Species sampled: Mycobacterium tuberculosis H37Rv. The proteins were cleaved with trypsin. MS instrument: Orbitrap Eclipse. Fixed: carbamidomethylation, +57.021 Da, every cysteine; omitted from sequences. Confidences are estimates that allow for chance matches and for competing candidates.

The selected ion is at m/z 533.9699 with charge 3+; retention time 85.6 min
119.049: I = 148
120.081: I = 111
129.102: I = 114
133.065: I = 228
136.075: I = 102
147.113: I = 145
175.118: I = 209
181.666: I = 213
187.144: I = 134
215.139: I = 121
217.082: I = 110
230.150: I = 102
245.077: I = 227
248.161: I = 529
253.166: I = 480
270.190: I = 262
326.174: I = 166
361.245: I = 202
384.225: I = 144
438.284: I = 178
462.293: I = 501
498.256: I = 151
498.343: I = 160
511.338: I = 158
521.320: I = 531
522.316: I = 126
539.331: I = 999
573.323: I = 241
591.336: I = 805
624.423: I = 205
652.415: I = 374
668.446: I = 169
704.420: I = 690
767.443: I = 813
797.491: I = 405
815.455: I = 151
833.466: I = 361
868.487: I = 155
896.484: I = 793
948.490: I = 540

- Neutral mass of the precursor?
  With 1.00728 as the proton mass, (m/z − 1.00728) × 3 = 1598.888 Da.

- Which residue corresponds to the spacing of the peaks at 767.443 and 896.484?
  They sit 129.041 apart, and that matches glutamate (E) (residue mass 129.043).

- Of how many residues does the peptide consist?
  The peptide has 14 residues.

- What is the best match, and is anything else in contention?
  IRPATLDELETITK
Est. probability: 0.99

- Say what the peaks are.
  539.33  b5
767.44  b7
591.34  y5
896.48  b8
704.42  y6
948.49  y8
521.32  b5-H2O
248.16  y2
462.29  y4
253.17  b2-NH3
652.42  b6
833.47  y7
270.19  b2
573.32  y5-H2O
245.08  int. DE
624.42  a6
361.25  y3
438.28  b4
511.34  a5
868.49  a8
815.46  y7-H2O
498.26  int. PATLD
147.11  y1
384.23  b7²⁺
187.14  int. TL-CO
215.14  int. TL
129.10  y1-H2O
217.08  int. DE-CO
230.15  y2-H2O